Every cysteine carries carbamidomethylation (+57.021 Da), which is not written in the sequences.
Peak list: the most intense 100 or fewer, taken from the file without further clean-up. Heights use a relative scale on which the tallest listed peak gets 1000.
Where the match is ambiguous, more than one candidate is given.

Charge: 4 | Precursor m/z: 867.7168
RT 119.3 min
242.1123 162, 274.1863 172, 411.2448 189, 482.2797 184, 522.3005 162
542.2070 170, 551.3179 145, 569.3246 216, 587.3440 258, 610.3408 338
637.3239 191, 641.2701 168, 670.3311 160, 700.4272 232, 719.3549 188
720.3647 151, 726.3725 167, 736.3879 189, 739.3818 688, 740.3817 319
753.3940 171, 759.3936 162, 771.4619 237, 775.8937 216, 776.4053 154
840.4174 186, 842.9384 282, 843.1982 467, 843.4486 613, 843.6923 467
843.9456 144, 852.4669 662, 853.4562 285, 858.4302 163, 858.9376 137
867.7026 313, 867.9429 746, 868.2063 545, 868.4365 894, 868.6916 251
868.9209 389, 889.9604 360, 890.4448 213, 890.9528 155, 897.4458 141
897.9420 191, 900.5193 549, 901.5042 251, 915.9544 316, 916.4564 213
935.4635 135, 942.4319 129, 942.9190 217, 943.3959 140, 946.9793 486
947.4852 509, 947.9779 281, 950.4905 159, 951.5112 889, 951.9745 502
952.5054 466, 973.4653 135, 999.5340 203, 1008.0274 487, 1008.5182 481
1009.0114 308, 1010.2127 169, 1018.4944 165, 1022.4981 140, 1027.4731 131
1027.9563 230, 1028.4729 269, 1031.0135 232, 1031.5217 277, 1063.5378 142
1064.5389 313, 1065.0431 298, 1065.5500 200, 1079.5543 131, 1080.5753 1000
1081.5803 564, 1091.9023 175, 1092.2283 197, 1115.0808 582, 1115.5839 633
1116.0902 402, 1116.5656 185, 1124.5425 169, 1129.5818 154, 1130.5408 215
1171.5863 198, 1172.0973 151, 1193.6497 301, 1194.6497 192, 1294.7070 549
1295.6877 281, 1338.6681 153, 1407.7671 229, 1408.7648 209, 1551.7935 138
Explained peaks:
- 274.1863: y2
- 411.2448: y3
- 482.2797: y4
- 542.2070: internal PDEAE
- 610.3408: y5
- 641.2701: b6
- 719.3549: b13^2
- 739.3818: y6
- 740.3817: y6 13C
- 775.8937: b14^2
- 852.4669: y7
- 889.9604: b16^2
- 946.9793: b17^2
- 947.4852: b17^2 13C
- 1022.4981: b19-NH3^2
- 1031.0135: b19^2
- 1031.5217: b19^2 13C
- 1063.5378: y9-NH3
- 1080.5753: y9
- 1081.5803: y9 13C
- 1129.5818: b21-NH3^2
- 1193.6497: y10
- 1194.6497: y10 13C
- 1294.7070: y11
- 1338.6681: b12
- 1407.7671: y12
- 1408.7648: y12 13C
Top candidate: VPDEAEVVVERDVILDNPALTLEVLEQAHVR
Certainty: 0.99
PTMs: none | Elemental formula: C152H251N41O51 | Calculated mass: 3466.8308 Da | Mass error: +2.1 ppm | Matched intensity: 30% | Bond coverage: 16 of 30 | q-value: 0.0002 | Observed mass: 3466.838 Da | Residues the ladder does not order: V1-E6, V7-D12, L15-D16, P18-A19, E23-V24, V30-R31

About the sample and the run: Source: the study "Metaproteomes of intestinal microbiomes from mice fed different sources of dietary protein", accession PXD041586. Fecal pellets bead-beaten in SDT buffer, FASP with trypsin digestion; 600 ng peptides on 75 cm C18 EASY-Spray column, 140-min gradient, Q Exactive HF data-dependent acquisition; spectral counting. Sample details: strain: C57BL/6J; material: feces; treatment: 20% casein protein diet. The proteins had been digested by trypsin. Note that the data were acquired on Q Exactive HF with HCD fragmentation.